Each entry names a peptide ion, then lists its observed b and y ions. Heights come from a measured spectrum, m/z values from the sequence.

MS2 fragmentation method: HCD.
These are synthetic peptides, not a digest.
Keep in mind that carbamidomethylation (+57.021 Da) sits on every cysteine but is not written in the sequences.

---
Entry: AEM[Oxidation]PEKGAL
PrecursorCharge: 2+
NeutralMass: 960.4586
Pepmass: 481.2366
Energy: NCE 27
mz: [132.102,201.087,203.139,260.160,307.679,348.122,380.171,381.197,388.255,415.689,445.718,517.298,574.218,614.351,702.313,759.334,761.386,830.371,890.429]
ab: [12,28,2,1,4,15,1,43,12,3,3,4,1,100,1,4,26,12,1]
ion: ["y1","b2","y2","y3","y6^2+","b3","b7^2+","y7^2+","y4","b8^2+","y8^2+","y5","b5","y6","b6","b7","y7","b8","y8"]

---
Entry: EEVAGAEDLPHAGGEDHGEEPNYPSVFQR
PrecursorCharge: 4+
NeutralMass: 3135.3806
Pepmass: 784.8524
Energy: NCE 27
mz: [175.119,259.092,303.178,358.161,367.203,429.198,448.735,450.246,486.219,549.314,554.283,557.257,618.804,636.346,709.316,709.635,733.399,741.667,779.361,780.365,801.326,817.703,860.718,884.397,886.380,896.462,903.404,914.410,927.083,930.911,950.901,959.422,960.106,994.940,1010.505,1015.422,1063.470,1107.558,1111.996,1120.970,1168.538,1219.559,1226.052,1236.601,1290.573,1365.643,1422.665]
ab: [3,56,2,15,18,4,2,5,7,3,14,6,1,7,4,5,47,19,9,6,17,7,18,17,5,6,100,1,86,3,2,12,26,12,4,1,5,32,56,1,4,1,6,6,3,2,5]
ion: ["y1","b2","y2","b3","y6^2+","b4","y7^2+","y3","b5","y4","y9^2+","b6","y10^2+","y5","y19^3+","b21^3+","y6","y20^3+","y21^3+","y13^2+","b8","y22^3+","y23^3+","y24^3+","b18^2+","y7","y25^3+","b9","y26^3+","y16^2+","b19^2+","y17^2+","y27^3+","y18^2+","y8","b20^2+","y19^2+","y9","y20^2+","b22^2+","y21^2+","b12","y22^2+","y10","y23^2+","y11","y12"]

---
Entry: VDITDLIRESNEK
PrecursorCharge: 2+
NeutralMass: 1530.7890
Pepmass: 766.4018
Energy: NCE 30
mz: [147.113,215.103,276.155,328.187,390.198,429.234,477.230,494.775,544.261,552.288,602.812,606.273,657.345,659.354,693.349,716.868,762.374,875.458,926.531,988.542,1055.573,1103.569,1142.605,1204.617,1256.648,1317.701,1385.691,1432.728]
ab: [29,21,9,11,6,8,11,12,13,6,23,8,7,100,4,32,24,21,6,20,11,23,7,41,12,7,16,5]
ion: ["y1","b2","y2","b3","y3","b4","y4","y8^2+","b5","y9^2+","y10^2+","y5","b6","y11^2+","b12^2+","y12^2+","y6","y7","b8","y8","b9","y9","b10","y10","b11","y11","b12","y12"]

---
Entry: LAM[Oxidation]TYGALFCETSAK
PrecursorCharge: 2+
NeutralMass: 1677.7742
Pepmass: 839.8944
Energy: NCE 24
mz: [147.113,185.128,218.150,305.182,332.164,406.230,433.212,535.272,596.275,653.296,695.303,724.333,747.834,783.352,837.417,842.371,955.455,984.486,1026.492,1083.514,1246.577,1273.559,1347.625,1494.660]
ab: [6,5,3,7,21,8,13,6,17,11,19,10,23,8,7,41,29,2,19,100,35,7,32,2]
ion: ["y1","b2","y2","y3","b3","y4","b4","y5","b5","b6","y6","b7","y13^2+","y14^2+","b8","y7","y8","b9","y9","y10","y11","b11","y12","y13"]